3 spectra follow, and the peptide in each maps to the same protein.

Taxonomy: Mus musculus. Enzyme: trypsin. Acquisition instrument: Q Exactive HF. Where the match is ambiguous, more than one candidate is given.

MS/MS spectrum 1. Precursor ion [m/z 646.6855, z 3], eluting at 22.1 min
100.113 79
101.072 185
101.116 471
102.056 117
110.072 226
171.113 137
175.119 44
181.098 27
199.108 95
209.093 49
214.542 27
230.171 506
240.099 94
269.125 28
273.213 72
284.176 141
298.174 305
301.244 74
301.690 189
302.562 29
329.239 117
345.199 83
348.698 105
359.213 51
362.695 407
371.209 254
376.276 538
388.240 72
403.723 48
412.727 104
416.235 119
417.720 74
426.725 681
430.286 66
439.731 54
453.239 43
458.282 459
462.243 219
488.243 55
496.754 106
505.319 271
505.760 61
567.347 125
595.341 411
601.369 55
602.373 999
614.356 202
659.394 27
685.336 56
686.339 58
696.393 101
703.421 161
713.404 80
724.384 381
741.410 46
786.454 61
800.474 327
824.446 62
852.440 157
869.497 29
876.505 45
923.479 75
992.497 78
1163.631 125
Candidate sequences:
1. [+229.1629]-VEHEQASQPTPEK[+229.1629]: firm, 99%
Peak annotations: 602.37 is y3; 426.73 is b5²⁺; 376.28 is y1; 230.17 is intact tag; 458.28 is b2; 595.34 is b3; 362.70 is b4²⁺; 724.38 is b4; 800.47 is y5; 298.17 is b3²⁺; 505.32 is y2; 110.07 is imm H; 462.24 is b6²⁺; 301.69 is y3²⁺; 101.07 is imm Q; 703.42 is y4; 852.44 is b5; 171.11 is int PT-CO; 567.35 is a3; 102.06 is imm E; 329.24 is b1; 496.75 is b7-H2O²⁺; 696.39 is a4; 199.11 is int PT; 992.50 is b7-H2O; 923.48 is b6; 301.24 is a1; 417.72 is b5-H2O²⁺; 430.29 is a2; 824.45 is a5; 505.76 is b7²⁺; 453.24 is b6-H2O²⁺; 181.10 is int PT-H2O

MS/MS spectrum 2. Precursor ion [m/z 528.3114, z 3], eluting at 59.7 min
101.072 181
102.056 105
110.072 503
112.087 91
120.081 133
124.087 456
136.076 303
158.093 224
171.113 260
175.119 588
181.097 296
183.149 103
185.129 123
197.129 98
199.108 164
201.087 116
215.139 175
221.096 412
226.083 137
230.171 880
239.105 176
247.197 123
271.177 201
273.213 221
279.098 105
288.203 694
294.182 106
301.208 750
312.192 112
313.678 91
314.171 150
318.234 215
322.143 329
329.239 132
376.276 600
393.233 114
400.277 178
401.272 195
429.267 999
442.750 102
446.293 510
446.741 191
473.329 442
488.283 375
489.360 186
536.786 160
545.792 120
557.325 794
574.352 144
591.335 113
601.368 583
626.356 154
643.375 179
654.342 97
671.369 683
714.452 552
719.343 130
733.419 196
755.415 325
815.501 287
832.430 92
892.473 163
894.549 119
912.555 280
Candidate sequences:
1. [+229.1629]-AQQNPTLLAELR: firm, 99%
Peak annotations: 429.27 is b2; 230.17 is intact tag; 557.33 is b3; 301.21 is b1; 288.20 is y2; 671.37 is b4; 175.12 is y1; 601.37 is y5; 714.45 is y6; 488.28 is y4; 181.10 is int PT-H2O; 815.50 is y7; 912.56 is y8; 171.11 is int PT-CO; 158.09 is y1-NH3; 273.21 is a1; 271.18 is y2-NH3; 401.27 is a2; 101.07 is imm Q; 643.38 is a4; 215.14 is int TL; 199.11 is int PT; 314.17 is int LAE; 185.13 is int LA; 894.55 is y8-H2O; 201.09 is int AE; 312.19 is int PTL; 294.18 is int PTL-H2O; 102.06 is imm E; 197.13 is int TL-H2O; 654.34 is b4-NH3; 112.09 is imm R-NH3

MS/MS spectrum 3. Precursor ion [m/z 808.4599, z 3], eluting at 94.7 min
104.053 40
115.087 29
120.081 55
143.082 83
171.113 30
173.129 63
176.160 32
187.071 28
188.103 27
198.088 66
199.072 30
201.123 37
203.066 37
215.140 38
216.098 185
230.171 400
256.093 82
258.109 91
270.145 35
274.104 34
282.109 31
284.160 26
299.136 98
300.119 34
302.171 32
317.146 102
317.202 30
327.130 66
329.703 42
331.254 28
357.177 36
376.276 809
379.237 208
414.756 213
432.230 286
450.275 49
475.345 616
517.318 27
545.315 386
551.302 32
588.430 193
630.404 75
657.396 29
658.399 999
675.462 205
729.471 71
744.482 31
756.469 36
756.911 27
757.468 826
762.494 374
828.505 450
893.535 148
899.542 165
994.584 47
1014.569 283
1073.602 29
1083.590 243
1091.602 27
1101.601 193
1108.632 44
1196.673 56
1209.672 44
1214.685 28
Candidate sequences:
1. [+229.1629]-SDLLVAADSITNTMSSLVK[+229.1629]: firm, 99%
Peak annotations: 658.40 is b4; 757.47 is b5; 376.28 is y1; 475.35 is y2; 828.51 is b6; 230.17 is intact tag; 545.32 is b3; 762.49 is y5; 432.23 is b2; 1014.57 is b8; 1083.59 is b9-H2O; 675.46 is y4; 1101.60 is b9; 588.43 is y3; 216.10 is int TN; 899.54 is b7; 893.54 is y6; 317.15 is int TNT; 299.14 is int TNT-H2O; 258.11 is int AAD; 143.08 is int AA; 256.09 is int ADS-H2O; 630.40 is a4; 729.47 is a5; 198.09 is int TN-H2O; 173.13 is int SI-CO; 1196.67 is b10-H2O; 994.58 is y7; 1108.63 is y8; 1209.67 is y9; 104.05 is imm M; 215.14 is int IT; 201.12 is int SI; 203.07 is int DS; 357.18 is int VAAD; 274.10 is int ADS; 302.17 is int SIT; 744.48 is y5-H2O; 171.11 is int VA; 317.20 is b1; 115.09 is int AA-CO; 1073.60 is a9; 187.07 is int AD; 1214.69 is b10; 188.10 is int TN-CO; 1091.60 is y8-NH3; 517.32 is a3; 284.16 is int SIT-H2O

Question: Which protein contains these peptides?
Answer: Dystrobrevin alpha (Dtna, Q9D2N4).

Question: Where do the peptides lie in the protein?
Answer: VEHEQASQPTPEK (492-504), AQQNPTLLAELR (505-516), SDLLVAADSITNTMSSLVK (619-637).

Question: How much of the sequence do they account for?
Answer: In residues: 44 of 746, or 6%.